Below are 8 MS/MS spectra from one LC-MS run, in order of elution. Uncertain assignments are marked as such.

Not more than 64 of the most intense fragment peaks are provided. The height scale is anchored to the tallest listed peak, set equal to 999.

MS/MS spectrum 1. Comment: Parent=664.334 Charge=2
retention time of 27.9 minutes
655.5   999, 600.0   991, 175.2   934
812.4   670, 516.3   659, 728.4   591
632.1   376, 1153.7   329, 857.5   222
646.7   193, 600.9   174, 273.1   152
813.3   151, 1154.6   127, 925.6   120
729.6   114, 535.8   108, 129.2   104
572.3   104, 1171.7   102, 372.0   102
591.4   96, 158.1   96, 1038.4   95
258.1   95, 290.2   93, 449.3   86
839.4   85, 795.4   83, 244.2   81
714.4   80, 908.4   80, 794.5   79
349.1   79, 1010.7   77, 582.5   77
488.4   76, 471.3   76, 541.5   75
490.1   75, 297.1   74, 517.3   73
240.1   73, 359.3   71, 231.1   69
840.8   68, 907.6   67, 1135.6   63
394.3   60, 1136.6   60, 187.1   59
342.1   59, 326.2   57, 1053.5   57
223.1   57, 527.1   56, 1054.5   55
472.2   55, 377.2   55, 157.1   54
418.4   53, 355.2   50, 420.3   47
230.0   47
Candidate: EQGREPDLIDR
Conf.: 0.99
Explained intensity: 73%
What each peak is: 157.1 y1-H2O; 158.1 y1-NH3; 175.2 y1; 230.0 a2; 240.1 b2-H2O; 258.1 b2; 273.1 y2-NH3; 290.2 y2; 297.1 b3-H2O; 471.3 b4; 516.3 y4; 517.3 y4 isotope; 535.8 y9^2+; 572.3 a5; 600.0 y10^2+; 655.5 precursor-H2O^2+; 728.4 y6; 729.6 y6 isotope; 794.5 b7-H2O; 795.4 b7-NH3; 812.4 b7; 813.3 b7 isotope; 839.4 y7-H2O; 857.5 y7; 907.6 b8-H2O; 908.4 b8-NH3; 925.6 b8; 1010.7 a9; 1038.4 b9; 1135.6 b10-H2O; 1153.7 b10; 1154.6 b10 isotope

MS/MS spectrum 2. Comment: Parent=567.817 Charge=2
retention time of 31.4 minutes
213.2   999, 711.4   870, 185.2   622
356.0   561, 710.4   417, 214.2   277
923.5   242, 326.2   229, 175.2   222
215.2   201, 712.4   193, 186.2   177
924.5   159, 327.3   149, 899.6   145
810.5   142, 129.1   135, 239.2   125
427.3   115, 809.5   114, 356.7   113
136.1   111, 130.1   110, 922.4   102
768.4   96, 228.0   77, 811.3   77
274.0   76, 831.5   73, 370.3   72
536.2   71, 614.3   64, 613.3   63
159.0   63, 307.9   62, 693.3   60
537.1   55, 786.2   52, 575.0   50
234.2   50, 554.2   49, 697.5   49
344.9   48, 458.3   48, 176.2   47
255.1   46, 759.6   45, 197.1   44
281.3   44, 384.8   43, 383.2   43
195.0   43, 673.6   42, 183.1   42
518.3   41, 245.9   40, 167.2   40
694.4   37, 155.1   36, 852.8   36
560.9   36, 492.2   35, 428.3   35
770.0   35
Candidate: LVIVPGEHDR
Conf.: 0.99
Explained intensity: 40%
What each peak is: 175.2 y1; 185.2 a2; 213.2 b2; 326.2 b3; 356.0 y6^2+; 427.3 y3; 428.3 y3 isotope; 613.3 y5; 693.3 y6-NH3; 710.4 y6; 809.5 y7

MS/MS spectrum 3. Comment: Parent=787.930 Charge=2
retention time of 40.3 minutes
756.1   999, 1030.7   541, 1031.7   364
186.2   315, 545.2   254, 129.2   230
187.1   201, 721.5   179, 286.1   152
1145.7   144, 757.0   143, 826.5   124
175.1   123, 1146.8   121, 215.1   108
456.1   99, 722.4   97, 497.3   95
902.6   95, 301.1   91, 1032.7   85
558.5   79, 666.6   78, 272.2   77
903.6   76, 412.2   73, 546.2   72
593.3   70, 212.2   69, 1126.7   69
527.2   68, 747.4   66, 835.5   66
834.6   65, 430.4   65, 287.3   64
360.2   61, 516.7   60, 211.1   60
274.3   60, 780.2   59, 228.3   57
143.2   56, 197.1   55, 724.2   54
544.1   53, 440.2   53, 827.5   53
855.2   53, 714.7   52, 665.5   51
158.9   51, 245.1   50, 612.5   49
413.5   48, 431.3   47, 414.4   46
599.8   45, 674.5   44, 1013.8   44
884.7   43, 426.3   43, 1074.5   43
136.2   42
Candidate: DEGKDPVLYVVGRK
Conf.: 0.99
Explained intensity: 39%
What each peak is: 129.2 y1-H2O; 136.2 Imm-Y; 245.1 b2; 286.1 y2-NH3; 360.2 y3; 412.2 b4-H2O; 527.2 b5-H2O; 545.2 b5; 546.2 b5 isotope; 558.5 y5; 721.5 y6; 722.4 y6 isotope; 826.5 a8; 834.6 y7; 1030.7 y9; 1031.7 y9 isotope; 1145.7 y10; 1146.8 y10 isotope

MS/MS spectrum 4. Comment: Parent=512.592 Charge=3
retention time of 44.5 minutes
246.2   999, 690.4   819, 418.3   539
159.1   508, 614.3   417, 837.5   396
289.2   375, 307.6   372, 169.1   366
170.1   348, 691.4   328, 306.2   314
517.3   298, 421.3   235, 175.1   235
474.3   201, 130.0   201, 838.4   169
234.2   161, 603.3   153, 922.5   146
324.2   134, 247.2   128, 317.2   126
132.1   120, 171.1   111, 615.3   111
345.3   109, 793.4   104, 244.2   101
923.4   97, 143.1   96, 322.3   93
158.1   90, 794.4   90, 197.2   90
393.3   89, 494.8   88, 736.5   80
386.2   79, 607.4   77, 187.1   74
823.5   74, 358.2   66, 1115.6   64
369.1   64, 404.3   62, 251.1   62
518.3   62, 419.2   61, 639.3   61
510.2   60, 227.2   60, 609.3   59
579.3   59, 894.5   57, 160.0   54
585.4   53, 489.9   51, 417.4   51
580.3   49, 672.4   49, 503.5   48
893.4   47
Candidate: VAIHWEGEPVGDAR
Conf.: 0.99
Explained intensity: 43%
What each peak is: 143.1 a2; 158.1 y1-NH3; 159.1 Imm-W; 175.1 y1; 246.2 y2; 307.6 y6^2+; 418.3 y4; 419.2 y4 isotope; 421.3 b4; 510.2 b9^2+; 517.3 y5; 518.3 y5 isotope; 607.4 b5; 614.3 y6; 615.3 y6 isotope; 672.4 b13-H2O^2+; 736.5 b6; 793.4 b7; 922.5 b8; 923.4 b8 isotope; 1115.6 y10

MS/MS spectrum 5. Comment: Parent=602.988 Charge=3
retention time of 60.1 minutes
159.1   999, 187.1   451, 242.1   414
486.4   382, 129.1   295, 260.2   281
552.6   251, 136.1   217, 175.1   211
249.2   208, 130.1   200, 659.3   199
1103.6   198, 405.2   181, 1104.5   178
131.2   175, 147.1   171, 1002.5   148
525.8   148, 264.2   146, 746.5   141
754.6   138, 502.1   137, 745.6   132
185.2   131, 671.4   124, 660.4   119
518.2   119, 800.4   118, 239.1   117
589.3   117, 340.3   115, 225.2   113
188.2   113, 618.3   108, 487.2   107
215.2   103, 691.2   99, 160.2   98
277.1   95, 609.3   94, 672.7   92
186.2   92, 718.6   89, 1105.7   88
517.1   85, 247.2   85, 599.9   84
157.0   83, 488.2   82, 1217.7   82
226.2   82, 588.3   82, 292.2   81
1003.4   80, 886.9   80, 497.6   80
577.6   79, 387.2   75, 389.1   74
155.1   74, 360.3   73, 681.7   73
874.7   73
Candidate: SVIQYLTSDEGKPELK
Conf.: 0.99
Explained intensity: 47%
What each peak is: 129.1 y1-H2O; 136.1 Imm-Y; 147.1 y1; 159.1 a2; 187.1 b2; 242.1 y2-H2O; 260.2 y2; 389.1 y3; 486.4 y4; 487.2 y4 isotope; 552.6 y10^2+; 588.3 b11-H2O^2+; 599.9 y11-H2O^2+; 671.4 y6; 754.6 y13^2+; 800.4 y7; 1002.5 y9; 1003.4 y9 isotope; 1103.6 y10

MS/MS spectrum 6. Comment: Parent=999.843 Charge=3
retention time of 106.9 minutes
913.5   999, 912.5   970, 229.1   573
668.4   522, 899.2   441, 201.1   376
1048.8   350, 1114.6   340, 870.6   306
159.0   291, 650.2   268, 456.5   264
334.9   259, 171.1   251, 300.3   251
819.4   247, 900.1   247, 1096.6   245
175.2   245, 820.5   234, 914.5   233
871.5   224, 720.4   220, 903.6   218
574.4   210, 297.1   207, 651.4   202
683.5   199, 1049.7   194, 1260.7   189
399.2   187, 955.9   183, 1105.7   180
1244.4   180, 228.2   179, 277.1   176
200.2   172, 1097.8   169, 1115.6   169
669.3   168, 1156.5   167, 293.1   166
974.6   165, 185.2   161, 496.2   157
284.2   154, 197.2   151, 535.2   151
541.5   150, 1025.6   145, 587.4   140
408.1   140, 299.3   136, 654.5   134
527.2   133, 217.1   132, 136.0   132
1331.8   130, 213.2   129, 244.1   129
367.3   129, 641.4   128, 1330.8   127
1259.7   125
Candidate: VELGLGAGWFEEEHLAYAIPFPPLGER
Conf.: 0.90
Explained intensity: 30%
What each peak is: 136.0 Imm-Y; 159.0 Imm-W; 175.2 y1; 201.1 a2; 229.1 b2; 334.9 y6^2+; 399.2 b4; 668.4 y6; 669.3 y6 isotope; 912.5 y8; 1025.6 y9; 1096.6 y10; 1259.7 y11; 1330.8 y12; 1331.8 y12 isotope

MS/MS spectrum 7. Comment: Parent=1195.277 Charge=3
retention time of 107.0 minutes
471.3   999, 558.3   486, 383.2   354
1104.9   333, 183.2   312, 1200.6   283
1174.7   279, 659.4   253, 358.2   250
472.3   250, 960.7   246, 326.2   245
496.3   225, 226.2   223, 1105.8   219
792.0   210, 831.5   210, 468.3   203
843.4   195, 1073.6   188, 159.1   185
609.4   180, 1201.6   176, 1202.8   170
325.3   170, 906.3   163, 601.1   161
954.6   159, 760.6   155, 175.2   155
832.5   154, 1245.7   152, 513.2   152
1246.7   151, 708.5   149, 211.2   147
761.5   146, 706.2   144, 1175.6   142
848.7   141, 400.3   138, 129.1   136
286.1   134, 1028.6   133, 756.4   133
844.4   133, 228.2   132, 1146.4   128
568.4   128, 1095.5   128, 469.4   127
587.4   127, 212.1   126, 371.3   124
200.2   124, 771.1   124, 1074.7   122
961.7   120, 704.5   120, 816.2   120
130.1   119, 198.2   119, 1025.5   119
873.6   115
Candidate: WAEVHGYPLM(ox)PIDGILVGTAAMATLEATTSPQVK
Conf.: 0.75
Close rivals: WAEVHGYPLMPIDGILVGTAAM(ox)ATLEATTSPQVK (prob. 0.15)
Too few site-determining ions to place the modification firmly.
What each peak is under the best match: 129.1 y1-H2O; 159.1 Imm-W; 228.2 y2-H2O; 468.3 b4-H2O; 471.3 y4; 472.3 y4 isotope; 558.3 y5; 601.1 b10^2+; 659.4 y6; 792.0 b14^2+; 831.5 y8; 843.4 b7; 844.4 b7 isotope; 848.7 b15^2+; 954.6 b17^2+; 1073.6 y10; 1074.7 y10 isotope; 1104.9 b21^2+; 1174.7 y11; 1175.6 y11 isotope; 1200.6 b10; 1201.6 b10 isotope; 1245.7 y12

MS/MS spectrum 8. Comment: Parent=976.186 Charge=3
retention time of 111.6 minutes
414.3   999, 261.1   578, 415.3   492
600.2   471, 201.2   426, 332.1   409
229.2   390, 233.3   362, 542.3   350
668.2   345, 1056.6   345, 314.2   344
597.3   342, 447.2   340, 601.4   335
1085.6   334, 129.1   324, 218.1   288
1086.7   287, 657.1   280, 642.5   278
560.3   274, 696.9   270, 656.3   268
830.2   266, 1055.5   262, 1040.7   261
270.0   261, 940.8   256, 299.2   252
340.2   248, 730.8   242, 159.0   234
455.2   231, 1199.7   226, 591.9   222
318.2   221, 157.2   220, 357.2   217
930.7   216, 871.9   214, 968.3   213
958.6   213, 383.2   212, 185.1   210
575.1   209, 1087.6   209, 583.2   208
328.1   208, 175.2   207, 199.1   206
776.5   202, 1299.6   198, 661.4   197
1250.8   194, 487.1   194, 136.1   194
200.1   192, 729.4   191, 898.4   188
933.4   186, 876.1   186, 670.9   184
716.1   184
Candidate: IFAVEPELAADTAESLALGSIVEWPVAK
Conf.: 0.90
Explained intensity: 33%
What each peak is: 129.1 y1-H2O; 159.0 Imm-W; 218.1 y2; 233.3 a2; 261.1 b2; 299.2 y3-H2O; 314.2 b3-H2O; 332.1 b3; 414.3 y4; 542.3 b5-H2O; 560.3 b5; 583.2 y5-NH3; 600.2 y5; 729.4 y6; 1085.6 y10; 1086.7 y10 isotope

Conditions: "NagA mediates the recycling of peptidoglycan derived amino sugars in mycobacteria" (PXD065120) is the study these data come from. Biological source: Mycolicibacterium smegmatis. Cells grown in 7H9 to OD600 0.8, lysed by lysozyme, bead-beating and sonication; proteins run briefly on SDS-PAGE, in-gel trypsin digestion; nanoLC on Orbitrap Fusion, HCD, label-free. Sample conditions: material: whole cells; medium: Middlebrook 7H9; time: mid-exponential phase (OD600 0.8); genotype: wild type. The digesting enzyme was trypsin. The data come from Orbitrap Fusion. Fragment m/z values are accurate only to about 0.5.